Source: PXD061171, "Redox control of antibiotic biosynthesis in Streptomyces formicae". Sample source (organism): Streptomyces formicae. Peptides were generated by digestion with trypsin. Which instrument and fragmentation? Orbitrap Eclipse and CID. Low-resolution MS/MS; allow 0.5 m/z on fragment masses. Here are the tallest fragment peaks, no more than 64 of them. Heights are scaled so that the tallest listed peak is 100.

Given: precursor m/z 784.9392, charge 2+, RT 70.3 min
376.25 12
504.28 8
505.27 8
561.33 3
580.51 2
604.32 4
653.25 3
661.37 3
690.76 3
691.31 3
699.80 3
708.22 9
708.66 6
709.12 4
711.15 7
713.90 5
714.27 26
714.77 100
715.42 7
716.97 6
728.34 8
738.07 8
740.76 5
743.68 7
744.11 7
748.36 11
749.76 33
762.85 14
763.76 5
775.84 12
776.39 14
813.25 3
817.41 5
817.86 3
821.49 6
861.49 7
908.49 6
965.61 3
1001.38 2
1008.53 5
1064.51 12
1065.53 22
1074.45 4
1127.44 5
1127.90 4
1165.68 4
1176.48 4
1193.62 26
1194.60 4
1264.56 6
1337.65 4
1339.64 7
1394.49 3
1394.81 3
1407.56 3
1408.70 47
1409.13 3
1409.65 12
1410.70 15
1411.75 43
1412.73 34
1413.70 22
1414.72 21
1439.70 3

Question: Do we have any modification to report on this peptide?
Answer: Yes. Present: a TMTpro tag on the N-terminus.

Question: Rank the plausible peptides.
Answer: (tmtpro)-AQGFLSGVTGTAR
Confidence in the match: secure

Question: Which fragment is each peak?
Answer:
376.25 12 b1
504.28 8 b2
505.27 8 unknown
561.33 3 b3
580.51 2 unknown
604.32 4 y6
653.25 3 unknown
661.37 3 y7
690.76 3 unknown
691.31 3 b4-NH3
699.80 3 unknown
708.22 9 b4
708.66 6 unknown
709.12 4 unknown
711.15 7 unknown
713.90 5 unknown
714.27 26 unknown
714.77 100 unknown
715.42 7 unknown
716.97 6 unknown
728.34 8 unknown
738.07 8 unknown
740.76 5 unknown
743.68 7 unknown
744.11 7 unknown
748.36 11 y8
749.76 33 unknown
762.85 14 unknown
763.76 5 unknown
775.84 12 prec-H2O 2+
776.39 14 unknown
813.25 3 unknown
817.41 5 unknown
817.86 3 unknown
821.49 6 b5
861.49 7 y9
908.49 6 b6
965.61 3 b7
1001.38 2 unknown
1008.53 5 y10
1064.51 12 b8
1065.53 22 y11
1074.45 4 unknown
1127.44 5 unknown
1127.90 4 unknown
1165.68 4 b9
1176.48 4 y12-NH3
1193.62 26 y12
1194.60 4 y12 M+1
1264.56 6 unknown
1337.65 4 unknown
1339.64 7 unknown
1394.49 3 unknown
1394.81 3 b12
1407.56 3 unknown
1408.70 47 unknown
1409.13 3 unknown
1409.65 12 unknown
1410.70 15 unknown
1411.75 43 unknown
1412.73 34 unknown
1413.70 22 unknown
1414.72 21 unknown
1439.70 3 unknown